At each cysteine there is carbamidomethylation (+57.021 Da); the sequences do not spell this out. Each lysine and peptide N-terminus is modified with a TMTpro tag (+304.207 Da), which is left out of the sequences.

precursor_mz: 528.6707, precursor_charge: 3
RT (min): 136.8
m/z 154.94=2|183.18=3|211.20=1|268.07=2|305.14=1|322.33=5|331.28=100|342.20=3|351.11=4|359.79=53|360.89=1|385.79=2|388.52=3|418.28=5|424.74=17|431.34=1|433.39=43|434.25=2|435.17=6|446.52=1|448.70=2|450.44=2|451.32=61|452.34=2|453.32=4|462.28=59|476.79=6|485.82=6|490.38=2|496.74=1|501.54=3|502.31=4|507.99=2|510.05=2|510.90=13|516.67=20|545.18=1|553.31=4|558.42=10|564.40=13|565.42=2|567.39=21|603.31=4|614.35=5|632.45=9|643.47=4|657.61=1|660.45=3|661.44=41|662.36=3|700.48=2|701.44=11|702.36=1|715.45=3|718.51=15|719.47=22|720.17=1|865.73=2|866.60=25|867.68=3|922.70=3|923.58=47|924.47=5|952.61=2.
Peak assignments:
y_1: 451.32
y_2: 564.40
y_3: 661.44
y_3 2+: 331.28
y_4: 718.51
y_4 2+: 359.79
y_5 2+: 433.39
y_6: 952.61
y_6 2+: 476.79
b_1: 418.28
b_3: 632.45
b_4: 719.47
b_5: 866.60
b_6: 923.58
b_6 2+: 462.28
b_7 2+: 510.90
b_8 2+: 567.39
y_3-H2O: 643.47
b_3-H2O: 614.35
b_6-H2O 2+: 453.32
b_8-H2O 2+: 558.42
b_5-H2O 2+ or y_5-NH3 2+: 424.74
b_4-H2O or y_4-NH3: 701.44
y_1 isotope: 452.34
y_2 isotope: 565.42
y_3 isotope: 662.36
b_5 isotope: 867.68
b_6 isotope: 924.47
Suggested sequence: LLTSFGPLK (near certain, 99%)
Molecular formula: C63[13C]14H128N12[15N]4O18 | Theoretical neutral mass: 1582.9944 Da | Intensity explained: 85% | Bond coverage: 7 of 8 | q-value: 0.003 | Organism: Homo sapiens | Peptide ends: one end was not made by the enzyme

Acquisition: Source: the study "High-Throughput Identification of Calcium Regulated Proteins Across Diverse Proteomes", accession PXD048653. Taxonomy: Homo sapiens. Experimental condition: strain: HEK293T; material: cell lysate, soluble fraction after heating; treatment: thermal gradient 42-62 °C (PISA); fraction: 2. Proteins were cut into peptides with trypsin. Peptides were fragmented with CID and the spectra were recorded on Orbitrap Eclipse. Low-resolution MS/MS; allow 0.5 m/z on fragment masses.